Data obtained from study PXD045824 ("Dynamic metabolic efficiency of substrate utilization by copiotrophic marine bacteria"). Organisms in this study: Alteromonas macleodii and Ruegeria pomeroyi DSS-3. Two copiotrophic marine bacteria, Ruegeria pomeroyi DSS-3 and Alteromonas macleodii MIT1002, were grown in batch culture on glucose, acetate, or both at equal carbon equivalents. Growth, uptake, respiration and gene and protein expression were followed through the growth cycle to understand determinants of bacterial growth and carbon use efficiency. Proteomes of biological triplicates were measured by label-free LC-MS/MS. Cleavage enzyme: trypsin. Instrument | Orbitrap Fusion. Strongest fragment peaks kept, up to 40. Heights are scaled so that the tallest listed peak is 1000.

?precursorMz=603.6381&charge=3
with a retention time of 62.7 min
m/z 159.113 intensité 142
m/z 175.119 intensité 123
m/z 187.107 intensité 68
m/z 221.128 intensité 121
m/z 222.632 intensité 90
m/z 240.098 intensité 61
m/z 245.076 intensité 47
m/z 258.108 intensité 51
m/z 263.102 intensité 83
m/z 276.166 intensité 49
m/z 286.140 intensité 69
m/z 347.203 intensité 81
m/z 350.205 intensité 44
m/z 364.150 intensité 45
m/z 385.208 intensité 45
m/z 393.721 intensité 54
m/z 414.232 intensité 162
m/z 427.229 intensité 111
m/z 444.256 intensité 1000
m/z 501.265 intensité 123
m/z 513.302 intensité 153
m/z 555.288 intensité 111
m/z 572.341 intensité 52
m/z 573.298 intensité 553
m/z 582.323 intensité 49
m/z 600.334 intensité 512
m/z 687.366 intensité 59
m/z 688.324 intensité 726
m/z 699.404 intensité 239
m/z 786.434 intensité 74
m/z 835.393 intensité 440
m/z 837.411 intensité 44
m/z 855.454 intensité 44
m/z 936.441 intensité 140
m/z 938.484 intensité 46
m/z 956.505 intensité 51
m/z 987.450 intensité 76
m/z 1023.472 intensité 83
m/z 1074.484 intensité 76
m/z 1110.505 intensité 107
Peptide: SVKGEVVSSTFDEPATR
Confidence: 99%
PTMs: none
Elemental formula: C77H125N21O29
Calculated mass: 1807.8952 Da
Error: -1.5 ppm
Bond coverage: 13 of 16
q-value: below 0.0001
Source protein: Transcription termination factor Rho (rho, Q5LLM8)
Position in protein: 227-243
Taxon: Ruegeria pomeroyi
Neutral mass: 1807.892 Da
Annotated peaks: [(159.113, "a2+"), (175.119, "y1+"), (187.107, "b2+"), (222.632, "y4++"), (245.076, "int(DE)"), (263.102, "int(FD)"), (276.166, "y2+"), (286.140, "int(GEV)"), (347.203, "y3+"), (350.205, "b7++"), (364.150, "int(TFD)"), (385.208, "b8-NH3++"), (393.721, "b8++"), (414.232, "int(VKGE)"), (427.229, "y4-NH3+"), (444.256, "y4+"), (501.265, "b5+"), (555.288, "y5-H2O+"), (572.341, "a6+"), (573.298, "y5+"), (582.323, "b6-H2O+"), (600.334, "b6+"), (688.324, "y6+"), (699.404, "b7+"), (786.434, "b8+"), (835.393, "y7+"), (855.454, "b9-H2O+"), (936.441, "y8+"), (956.505, "b10-H2O+"), (1023.472, "y9+"), (1110.505, "y10+")]